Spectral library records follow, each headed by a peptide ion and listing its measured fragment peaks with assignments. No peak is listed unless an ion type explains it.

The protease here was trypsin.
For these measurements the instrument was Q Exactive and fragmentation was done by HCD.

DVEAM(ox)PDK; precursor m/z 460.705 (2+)
mz 147.112 | abundance 142 | label y1
mz 187.107 | abundance 1000 | label a2
mz 201.086 | abundance 16 | label int(EA)
mz 213.086 | abundance 26 | label int(PD)
mz 215.102 | abundance 137 | label b2
mz 262.139 | abundance 89 | label y2
mz 341.183 | abundance 22 | label y3-18
mz 344.145 | abundance 19 | label b3
mz 359.191 | abundance 429 | label y3
mz 442.227 | abundance 35 | label y4-64
mz 506.228 | abundance 61 | label y4
mz 513.265 | abundance 58 | label y5-64
mz 577.263 | abundance 143 | label y5
mz 642.306 | abundance 258 | label y6-64
mz 688.301 | abundance 35 | label y6-18
mz 706.303 | abundance 279 | label y6
mz 741.372 | abundance 31 | label y7-64
mz 805.362 | abundance 24 | label y7
Confidence: 99%